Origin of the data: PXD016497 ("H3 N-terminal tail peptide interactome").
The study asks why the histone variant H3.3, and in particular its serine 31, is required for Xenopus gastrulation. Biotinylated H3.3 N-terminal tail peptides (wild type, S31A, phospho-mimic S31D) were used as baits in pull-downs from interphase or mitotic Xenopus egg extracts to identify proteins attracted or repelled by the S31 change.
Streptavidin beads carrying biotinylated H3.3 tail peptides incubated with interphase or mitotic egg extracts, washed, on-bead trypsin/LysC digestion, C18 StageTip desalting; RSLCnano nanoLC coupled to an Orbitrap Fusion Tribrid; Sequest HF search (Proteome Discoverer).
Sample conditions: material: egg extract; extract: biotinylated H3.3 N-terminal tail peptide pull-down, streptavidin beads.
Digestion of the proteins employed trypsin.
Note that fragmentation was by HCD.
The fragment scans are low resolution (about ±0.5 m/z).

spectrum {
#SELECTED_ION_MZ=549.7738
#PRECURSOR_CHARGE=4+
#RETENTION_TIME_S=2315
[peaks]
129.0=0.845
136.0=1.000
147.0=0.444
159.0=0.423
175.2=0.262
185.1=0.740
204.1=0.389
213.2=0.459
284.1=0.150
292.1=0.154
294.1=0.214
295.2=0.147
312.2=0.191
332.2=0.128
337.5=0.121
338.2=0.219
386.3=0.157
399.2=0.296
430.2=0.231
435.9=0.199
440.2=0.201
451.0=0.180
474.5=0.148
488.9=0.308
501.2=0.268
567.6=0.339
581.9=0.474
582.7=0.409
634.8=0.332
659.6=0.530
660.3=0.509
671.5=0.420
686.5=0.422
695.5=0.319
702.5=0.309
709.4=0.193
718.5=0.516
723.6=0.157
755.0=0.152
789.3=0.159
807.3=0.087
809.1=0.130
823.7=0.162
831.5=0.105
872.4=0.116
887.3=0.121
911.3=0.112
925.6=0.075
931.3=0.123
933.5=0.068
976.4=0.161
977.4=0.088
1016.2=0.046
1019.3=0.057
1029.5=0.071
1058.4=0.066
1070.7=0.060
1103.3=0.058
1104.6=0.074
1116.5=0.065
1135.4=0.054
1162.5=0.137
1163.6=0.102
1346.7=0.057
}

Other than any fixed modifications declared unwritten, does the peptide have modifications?
The answer is no.

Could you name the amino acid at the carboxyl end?
The residue is lysine (K).

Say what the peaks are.
147.0 y1
204.1 y2
332.2 y3
976.4 y8
488.9 y8^2
1162.5 y9
581.9 y9^2
659.6 y11^2
695.5 y12^2
671.5 y18^3
185.1 b2
284.1 b3
399.2 b4
807.3 b8
718.5 b14^2
129.0 y1-H2O
501.2 y4-NH3
872.4 y7-NH3
809.1 y15-H2O^2
709.4 b14-H2O^2
789.3 b8-H2O or y14^2
136.0 imm. Y
159.0 imm. W
977.4 y8 iso1
1163.6 y9 iso1

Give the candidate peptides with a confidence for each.
SPVDYGTSAGVWSQDKWKGK - 99%

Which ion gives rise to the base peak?
m/z 136.0: imm. Y, the immonium ion of tyrosine.

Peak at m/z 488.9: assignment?
At m/z 488.9: y8^2, corresponding to the last 8 residues (SQDKWKGK), charge 2+.

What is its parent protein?
YTH domain-containing family protein (ythdf1.S, A0A974BTF5), residues 474 to 493; it is shared, with other genes numbering 1.

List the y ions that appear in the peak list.
y1, y2, y3, y8, y9, y11, y12 and y18.